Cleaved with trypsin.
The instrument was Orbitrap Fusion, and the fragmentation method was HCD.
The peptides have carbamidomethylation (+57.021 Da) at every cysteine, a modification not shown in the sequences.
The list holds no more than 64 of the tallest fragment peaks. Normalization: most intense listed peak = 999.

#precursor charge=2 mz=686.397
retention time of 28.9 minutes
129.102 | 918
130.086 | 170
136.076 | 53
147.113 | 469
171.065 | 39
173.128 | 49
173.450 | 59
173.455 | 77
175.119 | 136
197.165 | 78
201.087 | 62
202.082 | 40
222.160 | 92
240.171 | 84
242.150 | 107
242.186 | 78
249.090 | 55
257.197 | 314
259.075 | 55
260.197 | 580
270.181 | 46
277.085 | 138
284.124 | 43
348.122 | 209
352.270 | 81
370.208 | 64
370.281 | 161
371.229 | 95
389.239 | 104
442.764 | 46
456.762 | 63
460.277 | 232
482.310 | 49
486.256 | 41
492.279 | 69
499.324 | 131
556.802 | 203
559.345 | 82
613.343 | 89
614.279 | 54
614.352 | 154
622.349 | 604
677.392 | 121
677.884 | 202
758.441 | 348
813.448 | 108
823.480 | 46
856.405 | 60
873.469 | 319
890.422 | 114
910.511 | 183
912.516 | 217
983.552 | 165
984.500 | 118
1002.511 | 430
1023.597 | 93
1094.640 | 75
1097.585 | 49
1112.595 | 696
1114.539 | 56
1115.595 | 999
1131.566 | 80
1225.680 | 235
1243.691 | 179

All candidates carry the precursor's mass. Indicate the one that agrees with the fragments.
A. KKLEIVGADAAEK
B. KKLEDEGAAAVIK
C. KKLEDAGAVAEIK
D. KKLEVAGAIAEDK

Option C: KKLEDAGAVAEIK. b and y ion matches: 11 for A, 16 for B, 24 for C and 11 for D.

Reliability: firm
Ion assignments: y1-H2O 129.10, y1-NH3 130.09, y1 147.11, int AE 201.09, b2-NH3 240.17, int AVA 242.15, y2-H2O 242.19, b2 257.20, y2 260.20, b3-H2O 352.27, b3 370.28, y3-H2O 371.23, y3 389.24, b9++ 456.76, y4 460.28, int KLED 486.26, b10++ 492.28, b4 499.32, b11++ 556.80, y5 559.35, b12++ 613.34, b5 614.35, y12++ 622.35, precursor-H2O++ 677.39, precursor-NH3++ 677.88, y8 758.44, b8 813.45, y9 873.47, b9 912.52, b10 983.55, y10-H2O 984.50, y10 1002.51, y11-H2O 1097.59, b11 1112.60, y11 1115.60, b12 1225.68, y12 1243.69